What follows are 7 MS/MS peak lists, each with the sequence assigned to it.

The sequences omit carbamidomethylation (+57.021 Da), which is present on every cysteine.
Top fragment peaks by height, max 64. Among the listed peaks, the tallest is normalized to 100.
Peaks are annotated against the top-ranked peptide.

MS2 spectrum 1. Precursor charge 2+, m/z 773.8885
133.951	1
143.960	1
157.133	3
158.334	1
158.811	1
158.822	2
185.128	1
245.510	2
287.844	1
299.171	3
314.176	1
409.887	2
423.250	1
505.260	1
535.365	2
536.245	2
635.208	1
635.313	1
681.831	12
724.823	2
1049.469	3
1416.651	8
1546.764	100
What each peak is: 505.260 y(4), 1049.469 y(9), 681.831 y(12)++ +NAK, 185.128 b(2) +AI, 299.171 b(3) +N, 157.133 a(2), 1546.764 prec
Ranking:
1. AINAKDQTEATQEK (prob. 0.90)
Monoisotopic mass: 1545.7635 Da; Precursor mass error: -0.7 ppm; Matched intensity: 81%; Cleavages seen: 4 of 13; Source protein: Oxysterol-binding protein-related protein 8 (OSBPL8, Q9BZF1); Protein's organism: Homo sapiens

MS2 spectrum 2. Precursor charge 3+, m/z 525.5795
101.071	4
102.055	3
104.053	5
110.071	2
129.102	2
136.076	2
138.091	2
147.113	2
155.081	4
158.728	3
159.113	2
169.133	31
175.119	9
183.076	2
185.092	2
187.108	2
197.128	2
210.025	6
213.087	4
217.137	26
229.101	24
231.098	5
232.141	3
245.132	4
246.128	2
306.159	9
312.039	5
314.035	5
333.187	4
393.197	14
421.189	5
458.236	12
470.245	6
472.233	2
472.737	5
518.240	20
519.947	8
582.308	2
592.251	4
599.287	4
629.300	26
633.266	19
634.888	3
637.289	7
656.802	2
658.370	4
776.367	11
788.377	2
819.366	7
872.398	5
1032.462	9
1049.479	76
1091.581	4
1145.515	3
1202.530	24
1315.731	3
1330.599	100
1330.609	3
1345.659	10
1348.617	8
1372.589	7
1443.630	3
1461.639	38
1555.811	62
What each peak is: 147.113 y(1) +K, 637.289 y(10)++, 1330.599 y(11) +G, 245.132 b(2) +ML, 421.189 b(7)++, 129.102 y(1)-H2O, 656.802 y(11)-H2O++, 217.137 a(2), 102.055 immonium E, 104.053 immonium M, 110.071 immonium H
Ranking:
1. MLGHELCRVCGDK (prob. 0.90)
Monoisotopic mass: 1573.7163 Da; Precursor mass error: +0.2 ppm; Matched intensity: 23%; Cleavages seen: 4 of 12; Source protein: Oxysterols receptor LXR-beta (NR1H2, P55055); Protein's organism: Homo sapiens

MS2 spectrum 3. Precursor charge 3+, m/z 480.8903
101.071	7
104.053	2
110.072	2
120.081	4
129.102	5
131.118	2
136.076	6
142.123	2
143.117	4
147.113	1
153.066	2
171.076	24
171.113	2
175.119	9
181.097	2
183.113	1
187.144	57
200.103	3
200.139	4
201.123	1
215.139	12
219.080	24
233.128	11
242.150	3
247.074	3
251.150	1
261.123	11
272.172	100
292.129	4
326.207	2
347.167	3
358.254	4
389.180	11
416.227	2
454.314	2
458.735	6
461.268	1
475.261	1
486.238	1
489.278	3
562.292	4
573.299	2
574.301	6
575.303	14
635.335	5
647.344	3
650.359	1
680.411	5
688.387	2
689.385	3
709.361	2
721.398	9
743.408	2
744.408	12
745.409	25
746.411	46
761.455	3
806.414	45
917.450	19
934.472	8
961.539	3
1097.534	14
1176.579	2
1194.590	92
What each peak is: 175.119 y(1) +R, 347.167 y(3) +GD, 475.261 y(4) +K, 562.292 y(5) +S, 709.361 y(6) +F, 806.414 y(7) +P, 934.472 y(8) +Q, 1097.534 y(9) +Y, 1194.590 y(10) +P, 247.074 b(2) +DM, 917.450 y(8)-NH3, 458.735 y(8)-H2O++, 1176.579 y(10)-H2O, 219.080 a(2), 389.180 internal PYQ, 486.238 internal PYQP, 101.071 immonium Q, 104.053 immonium M, 120.081 immonium F, 136.076 immonium Y
Ranking:
1. DMPYQPFSKGDR (prob. 0.99)
Monoisotopic mass: 1439.6503 Da; Precursor mass error: -0.9 ppm; Matched intensity: 39%; Cleavages seen: 9 of 11; Source protein: Eukaryotic translation initiation factor 3 subunit D (EIF3D, O15371); Protein's organism: Homo sapiens

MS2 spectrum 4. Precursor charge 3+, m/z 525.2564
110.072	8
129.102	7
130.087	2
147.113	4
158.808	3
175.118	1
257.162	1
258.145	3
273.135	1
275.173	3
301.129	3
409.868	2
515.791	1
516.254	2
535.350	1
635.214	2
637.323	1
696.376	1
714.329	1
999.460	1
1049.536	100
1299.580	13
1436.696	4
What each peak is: 147.113 y(1) +K, 275.173 y(2) +Q, 637.323 y(11)++, 1436.696 y(12) +Y, 301.129 b(2) +HY, 1299.580 b(11), 714.329 b(12)++ +Q, 129.102 y(1)-H2O, 130.087 y(1)-NH3, 257.162 y(2)-H2O, 258.145 y(2)-NH3, 273.135 a(2), 110.072 immonium H
Ranking:
1. HYLCNRPVGSDQK (prob. 0.90)
Monoisotopic mass: 1572.7467 Da; Precursor mass error: +0.4 ppm; Matched intensity: 31%; Cleavages seen: 4 of 12; Source protein: Bridge-like lipid transfer protein family member 3B (BLTP3B, A0JNW5); Protein's organism: Homo sapiens

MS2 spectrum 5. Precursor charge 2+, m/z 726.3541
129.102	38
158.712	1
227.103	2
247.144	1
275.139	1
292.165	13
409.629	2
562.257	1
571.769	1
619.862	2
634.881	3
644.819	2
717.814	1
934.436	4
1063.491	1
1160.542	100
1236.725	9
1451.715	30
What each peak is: 934.436 y(8), 1063.491 y(9) +E, 1160.542 y(10) +P, 644.819 y(11)++ +K, 292.165 b(2) +YK, 571.769 y(10)-H2O++, 275.139 b(2)-NH3, 227.103 internal PE
Ranking:
1. YKPESEELTAER (prob. 0.90)
Monoisotopic mass: 1450.6940 Da; Precursor mass error: -0.2 ppm; Matched intensity: 58%; Cleavages seen: 4 of 11; Source protein: Protein disulfide-isomerase (P4HB, P07237); Protein's organism: Homo sapiens

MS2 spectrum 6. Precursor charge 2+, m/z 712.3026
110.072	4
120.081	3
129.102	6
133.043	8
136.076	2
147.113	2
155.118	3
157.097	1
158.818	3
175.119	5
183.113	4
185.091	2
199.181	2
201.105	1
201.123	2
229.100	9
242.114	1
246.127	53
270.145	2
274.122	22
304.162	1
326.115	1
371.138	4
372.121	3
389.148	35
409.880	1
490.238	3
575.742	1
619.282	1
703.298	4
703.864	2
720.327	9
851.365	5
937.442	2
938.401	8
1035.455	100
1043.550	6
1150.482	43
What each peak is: 175.119 y(1) +R, 304.162 y(2) +E, 490.238 y(3) +W, 619.282 y(4) +E, 720.327 y(5) +T, 851.365 y(6) +M, 938.401 y(7) +S, 1035.455 y(8) +P, 1150.482 y(9) +D, 575.742 y(9)++, 274.122 b(2) +CL, 389.148 b(3) +D, 371.138 b(3)-H2O, 133.043 a(1), 246.127 a(2), 703.298 prec-H2O++, 157.097 internal PS-CO, 185.091 internal PS
Ranking:
1. CLDPSMTEWER (prob. 0.99)
Monoisotopic mass: 1422.5908 Da; Precursor mass error: -0.1 ppm; Matched intensity: 84%; Cleavages seen: 9 of 10; Source protein: G patch domain-containing protein 1 (GPATCH1, Q9BRR8); Protein's organism: Homo sapiens

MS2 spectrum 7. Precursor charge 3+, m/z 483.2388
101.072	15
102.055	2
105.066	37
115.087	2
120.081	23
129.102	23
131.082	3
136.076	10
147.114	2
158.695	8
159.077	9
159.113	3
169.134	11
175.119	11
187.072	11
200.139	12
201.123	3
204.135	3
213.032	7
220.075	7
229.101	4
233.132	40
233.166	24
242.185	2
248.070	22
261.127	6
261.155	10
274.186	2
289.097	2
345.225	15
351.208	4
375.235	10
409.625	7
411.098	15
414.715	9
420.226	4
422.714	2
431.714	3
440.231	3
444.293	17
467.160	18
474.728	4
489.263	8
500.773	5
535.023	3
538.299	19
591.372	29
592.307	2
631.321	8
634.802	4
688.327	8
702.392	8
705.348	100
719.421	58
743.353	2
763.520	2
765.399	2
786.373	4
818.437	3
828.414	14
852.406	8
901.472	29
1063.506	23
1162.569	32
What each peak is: 147.114 y(1) +K, 261.155 y(2) +N, 131.082 y(2)++, 538.299 y(9)++, 631.321 y(11)++ +GE, 187.072 b(2) +EG, 828.414 b(8), 414.715 b(8)++, 129.102 y(1)-H2O, 102.055 a(1), 159.077 a(2)
Ranking:
1. EGGESIRVTEENK (prob. 0.90)
Monoisotopic mass: 1446.6951 Da; Precursor mass error: -0.3 ppm; Matched intensity: 14%; Cleavages seen: 5 of 12; Source protein: NEDD4-like E3 ubiquitin-protein ligase WWP2 (WWP2, O00308); Protein's organism: Homo sapiens

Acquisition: The biological material was derived from Homo sapiens. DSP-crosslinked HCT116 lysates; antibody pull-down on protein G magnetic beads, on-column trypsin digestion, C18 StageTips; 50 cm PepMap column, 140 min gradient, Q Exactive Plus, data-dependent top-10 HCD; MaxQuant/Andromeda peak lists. Digestion of the proteins employed trypsin. Mass spectrometer: Q Exactive Plus. Multiply charged fragments may be listed at their singly charged m/z, since the data were charge-deconvoluted.